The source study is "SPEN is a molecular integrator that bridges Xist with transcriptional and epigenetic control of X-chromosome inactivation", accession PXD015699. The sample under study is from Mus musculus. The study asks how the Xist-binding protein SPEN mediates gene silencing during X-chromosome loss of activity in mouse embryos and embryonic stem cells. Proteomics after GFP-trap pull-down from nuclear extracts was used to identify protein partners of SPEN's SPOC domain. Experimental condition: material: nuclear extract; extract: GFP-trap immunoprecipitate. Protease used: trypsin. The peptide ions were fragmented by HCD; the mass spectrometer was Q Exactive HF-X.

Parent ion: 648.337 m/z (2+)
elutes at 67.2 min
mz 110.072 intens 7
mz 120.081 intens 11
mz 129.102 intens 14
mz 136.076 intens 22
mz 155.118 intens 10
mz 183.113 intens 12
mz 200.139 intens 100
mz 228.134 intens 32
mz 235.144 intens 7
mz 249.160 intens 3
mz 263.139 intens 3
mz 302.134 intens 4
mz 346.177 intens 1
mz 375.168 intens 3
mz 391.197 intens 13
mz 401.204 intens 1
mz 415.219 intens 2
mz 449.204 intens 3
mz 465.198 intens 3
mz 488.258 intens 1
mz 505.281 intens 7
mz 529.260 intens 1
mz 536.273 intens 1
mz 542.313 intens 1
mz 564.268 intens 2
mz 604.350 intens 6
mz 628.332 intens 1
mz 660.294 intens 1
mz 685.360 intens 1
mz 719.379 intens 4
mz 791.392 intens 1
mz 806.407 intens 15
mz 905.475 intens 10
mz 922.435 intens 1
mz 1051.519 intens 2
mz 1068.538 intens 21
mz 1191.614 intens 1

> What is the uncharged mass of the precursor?
The calculation (m/z − 1.00728) × 2 returns 1294.659 Da.

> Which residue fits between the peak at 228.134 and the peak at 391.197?
The residue matching the gap of 163.063 is tyrosine (Y), residue mass 163.063.

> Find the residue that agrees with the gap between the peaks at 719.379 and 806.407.
The difference is 87.028, which corresponds to serine (S), residue mass 87.032.

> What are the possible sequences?
NIYVSDVLNMK
Conf.: 0.99
Could also be: none found

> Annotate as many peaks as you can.
200.14  a2
228.13  b2
136.08  Imm-Y
1068.54  y9
806.41  y7
129.10  y1-H2O
391.20  b3
905.48  y8
235.14  int YV-CO
505.28  y4
604.35  y5
302.13  int VSD
719.38  y6
375.17  y3-NH3
263.14  int YV
465.20  int YVSD
415.22  int SDVL
1051.52  y9-NH3
488.26  y4-NH3
401.20  int VSDV
791.39  b7